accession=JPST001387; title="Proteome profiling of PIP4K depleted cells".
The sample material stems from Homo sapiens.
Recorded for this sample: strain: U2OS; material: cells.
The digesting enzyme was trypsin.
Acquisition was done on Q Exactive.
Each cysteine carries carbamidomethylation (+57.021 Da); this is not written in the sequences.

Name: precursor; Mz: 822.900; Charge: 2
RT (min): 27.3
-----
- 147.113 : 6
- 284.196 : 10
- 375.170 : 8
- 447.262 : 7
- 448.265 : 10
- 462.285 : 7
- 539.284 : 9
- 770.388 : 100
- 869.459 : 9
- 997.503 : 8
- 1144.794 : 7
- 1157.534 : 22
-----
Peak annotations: 375.170 b3; 770.388 y7; 869.459 y8; 997.503 y9; 1157.534 y10
Ranking:
* ITCLCQVPQNAANR | fairly confident, 90%
Theoretical neutral mass: 1643.7872 Da
Intensity explained: 73%
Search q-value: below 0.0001
Source protein: Alanine--tRNA ligase, cytoplasmic (AARS1, P49588)
Position in protein: 899-912
Taxon: Homo sapiens
Neutral mass: 1643.785 Da
Order not shown by the fragments: I1-C3, P8-R14